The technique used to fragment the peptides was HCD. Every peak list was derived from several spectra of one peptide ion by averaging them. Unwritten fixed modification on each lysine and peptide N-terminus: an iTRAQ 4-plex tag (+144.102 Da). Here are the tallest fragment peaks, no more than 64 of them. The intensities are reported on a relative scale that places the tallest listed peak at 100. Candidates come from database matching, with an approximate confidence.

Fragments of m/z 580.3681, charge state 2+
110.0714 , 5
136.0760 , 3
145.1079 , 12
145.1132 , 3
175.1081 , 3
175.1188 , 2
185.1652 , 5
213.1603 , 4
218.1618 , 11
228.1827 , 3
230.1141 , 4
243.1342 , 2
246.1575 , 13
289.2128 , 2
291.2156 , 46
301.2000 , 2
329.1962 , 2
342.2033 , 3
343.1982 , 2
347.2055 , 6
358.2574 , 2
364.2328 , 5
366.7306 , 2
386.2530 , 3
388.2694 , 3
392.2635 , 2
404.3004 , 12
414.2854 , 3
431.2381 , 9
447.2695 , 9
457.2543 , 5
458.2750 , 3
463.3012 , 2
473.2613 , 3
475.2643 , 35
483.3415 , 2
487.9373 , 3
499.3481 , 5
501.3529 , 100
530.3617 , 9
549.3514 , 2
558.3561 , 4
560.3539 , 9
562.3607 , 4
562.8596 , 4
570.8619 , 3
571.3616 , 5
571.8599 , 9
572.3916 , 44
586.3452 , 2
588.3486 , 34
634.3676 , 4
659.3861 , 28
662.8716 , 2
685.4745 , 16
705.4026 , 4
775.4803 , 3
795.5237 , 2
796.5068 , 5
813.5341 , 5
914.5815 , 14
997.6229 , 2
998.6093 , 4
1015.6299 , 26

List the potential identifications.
{"TTQLAPLK": 0.99}

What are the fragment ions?
145.1079  tag ion
218.1618  a(1)
230.1141  int. TQ
246.1575  b(1)
291.2156  y(1)
329.1962  b(2)-H2O
343.1982  int. TQL
347.2055  b(2)
404.3004  y(2)
447.2695  a(3)
457.2543  b(3)-H2O
475.2643  b(3)
483.3415  y(3)-H2O
501.3529  y(3)
560.3539  a(4)
571.3616  prec-H2O^2+
571.8599  prec-NH3^2+
572.3916  y(4)
588.3486  b(4)
659.3861  b(5)
685.4745  y(5)
796.5068  y(6)-NH3
813.5341  y(6)
914.5815  y(7)

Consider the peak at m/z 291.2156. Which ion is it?
The peak at m/z 291.2156 is y(1): the last residue (K), charge 1+.

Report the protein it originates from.
Uncharacterized protein PF3D7_1446700 (PF14_0444, Q8IL06), residues 275 to 282.

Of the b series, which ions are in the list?
b1, b2, b3, b4 and b5.

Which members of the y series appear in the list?
y1, y2, y3, y4, y5, y6 and y7.